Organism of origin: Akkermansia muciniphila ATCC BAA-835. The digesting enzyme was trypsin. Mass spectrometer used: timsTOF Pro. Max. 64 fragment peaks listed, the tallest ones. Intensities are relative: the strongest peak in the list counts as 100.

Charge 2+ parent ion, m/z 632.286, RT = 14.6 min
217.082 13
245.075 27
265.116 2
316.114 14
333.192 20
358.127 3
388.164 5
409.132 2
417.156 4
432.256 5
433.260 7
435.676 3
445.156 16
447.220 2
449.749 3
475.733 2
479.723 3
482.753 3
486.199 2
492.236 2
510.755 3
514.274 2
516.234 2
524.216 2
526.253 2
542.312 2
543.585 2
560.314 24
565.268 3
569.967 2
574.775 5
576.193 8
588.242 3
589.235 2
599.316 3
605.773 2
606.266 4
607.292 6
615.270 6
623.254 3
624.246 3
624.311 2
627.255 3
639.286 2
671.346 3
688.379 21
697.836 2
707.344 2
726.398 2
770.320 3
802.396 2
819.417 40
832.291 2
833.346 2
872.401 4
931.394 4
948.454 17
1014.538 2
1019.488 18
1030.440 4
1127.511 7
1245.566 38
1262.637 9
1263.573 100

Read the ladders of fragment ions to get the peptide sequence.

Precursor neutral mass is 1262.557 Da (m/z 632.286, charge state 2+).

The y-ion series, read from the C-terminus, with a start of 19.018 (water plus a proton):
y2 333.192: +314.174 = tentatively K + W, order unknown
y3 432.256: +99.064 = V
y4 560.314: +128.058 = Q
y5 688.379: +128.065 = Q
y6 819.417: +131.038 = M
y7 948.454: +129.037 = E
y8 1019.488: +71.034 = A
From the last y ion to the whole peptide (MH+): 244.08 = tentatively D + E, or M(+15.99) + P, order unknown

b ladder as read from the N-terminus, with a proton (1.007) as the base:
b2 245.075: +244.068 = tentatively D + E, order unknown
b3 316.114: +71.039 = A
b4 445.156: +129.042 = E
b5 576.193: +131.037 = M
b(n) 931.394: +355.201 = a gap, left open
Going from the last b ion to the whole peptide (MH+ minus water): 314.16 = tentatively K + W, order unknown

These singly charged ions give only part of the sequence: <244.068>AEMQQV<314.174>.

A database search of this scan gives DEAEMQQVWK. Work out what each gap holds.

- DE: calculated 244.070, observed 244.068
- WK: calculated 314.174, observed 314.174
The whole peptide comes to 1262.560 Da, against 1262.557 measured.

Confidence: almost certain
What each peak is: 217.082 -> a2+ | 245.075 -> b2+ | 316.114 -> b3+ | 333.192 -> y2+ | 388.164 -> internal-MQQ | 432.256 -> y3+ | 445.156 -> b4+ | 560.314 -> y4+ | 574.775 -> y9++ | 576.193 -> b5+ | 671.346 -> y5-NH3+ | 688.379 -> y5+ | 802.396 -> y6-NH3+ | 819.417 -> y6+ | 931.394 -> b8+ | 948.454 -> y7+ | 1019.488 -> y8+ | 1263.573 -> precursor+